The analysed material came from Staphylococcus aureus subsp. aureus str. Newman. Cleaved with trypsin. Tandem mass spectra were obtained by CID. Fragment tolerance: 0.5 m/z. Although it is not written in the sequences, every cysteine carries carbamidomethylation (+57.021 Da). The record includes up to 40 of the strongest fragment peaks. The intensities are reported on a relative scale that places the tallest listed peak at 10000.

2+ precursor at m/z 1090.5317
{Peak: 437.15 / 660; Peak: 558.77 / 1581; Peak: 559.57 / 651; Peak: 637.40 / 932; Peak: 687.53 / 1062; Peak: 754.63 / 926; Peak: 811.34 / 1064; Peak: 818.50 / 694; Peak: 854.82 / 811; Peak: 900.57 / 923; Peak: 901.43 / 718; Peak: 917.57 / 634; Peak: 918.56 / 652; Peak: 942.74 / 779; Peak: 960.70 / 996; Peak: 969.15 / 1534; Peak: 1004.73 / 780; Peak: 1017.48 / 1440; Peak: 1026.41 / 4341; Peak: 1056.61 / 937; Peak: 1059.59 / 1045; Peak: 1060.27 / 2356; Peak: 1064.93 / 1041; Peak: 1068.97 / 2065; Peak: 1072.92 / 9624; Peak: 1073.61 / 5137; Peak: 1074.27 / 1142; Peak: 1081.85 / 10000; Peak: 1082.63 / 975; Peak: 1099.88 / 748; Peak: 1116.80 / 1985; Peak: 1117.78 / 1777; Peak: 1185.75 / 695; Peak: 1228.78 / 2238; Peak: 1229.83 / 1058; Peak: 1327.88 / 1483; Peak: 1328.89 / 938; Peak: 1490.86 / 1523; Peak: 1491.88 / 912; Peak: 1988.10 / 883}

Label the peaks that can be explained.
558.77,y4
559.57,y4 iso1
687.53,y5
754.63,y12++
811.34,y13++
818.50,b7-H2O
854.82,y14++
900.57,y7-NH3
918.56,b8-NH3
969.15,y16++
1017.48,y17-H2O++
1026.41,y17++
1064.93,b9
1081.85,precursor-H2O++
1099.88,y9-NH3
1116.80,y9
1228.78,y10-NH3
1229.83,y10-NH3 iso1
1327.88,y11-NH3
1328.89,y11-NH3 iso1
1490.86,y12-NH3
1491.88,y12-NH3 iso1
1988.10,b17-H2O

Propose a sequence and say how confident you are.
ENTQSLYVEAQTEEQVRR (99%)